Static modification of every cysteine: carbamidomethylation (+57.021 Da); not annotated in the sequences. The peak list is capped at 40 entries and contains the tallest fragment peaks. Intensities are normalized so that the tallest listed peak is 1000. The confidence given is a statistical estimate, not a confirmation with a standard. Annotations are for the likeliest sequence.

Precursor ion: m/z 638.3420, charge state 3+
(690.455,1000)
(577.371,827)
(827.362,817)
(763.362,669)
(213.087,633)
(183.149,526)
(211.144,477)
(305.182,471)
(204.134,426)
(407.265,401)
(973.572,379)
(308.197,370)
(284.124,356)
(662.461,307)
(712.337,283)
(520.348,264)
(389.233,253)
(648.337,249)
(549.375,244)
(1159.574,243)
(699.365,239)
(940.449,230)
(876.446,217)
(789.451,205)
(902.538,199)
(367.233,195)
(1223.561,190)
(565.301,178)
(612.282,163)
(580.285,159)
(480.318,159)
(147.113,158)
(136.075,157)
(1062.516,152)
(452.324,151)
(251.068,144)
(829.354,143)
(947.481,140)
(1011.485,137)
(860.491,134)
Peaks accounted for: b7 = 690.455; b6 = 577.371; y7 = 827.362; y7-CH4SO = 763.362; internal-PD = 213.087; a2 = 183.149; b2 = 211.144; y3 = 305.182; y2 = 204.134; internal-PPLV = 407.265; b10 = 973.572; b3 = 308.197; internal-PDA = 284.124; a7 = 662.461; y6 = 712.337; b5 = 520.348; y6-CH4SO = 648.337; a6 = 549.375; y8 = 940.449; y8-CH4SO = 876.446; b9 = 902.538; internal-PLVG = 367.233; y11 = 1223.561; y5 = 565.301; y11^2 = 612.282; y11-CH4SO^2 = 580.285; internal-PLVGL = 480.318; y1 = 147.113; y10-CH4SO = 1062.516; y9-CH4SO = 947.481; y9 = 1011.485
Proposed peptide: LPPLVGLPDALDM[Oxidation]M[Oxidation]LTGK [high]
PTMs: oxidation on M13 and oxidation on M14
Molecular formula: C85H145N19O26S2
Matched intensity: 87%
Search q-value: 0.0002
Residues the ladder does not order: L1-P2, L4-V5, P8-D9, M14-L15

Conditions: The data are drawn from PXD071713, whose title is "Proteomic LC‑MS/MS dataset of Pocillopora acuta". Species: Pocillopora acuta. Sample details: material: whole larvae (pool of 10); time: stage 4 settler. Protease: trypsin. Note that the data were acquired on Q Exactive HF with HCD fragmentation.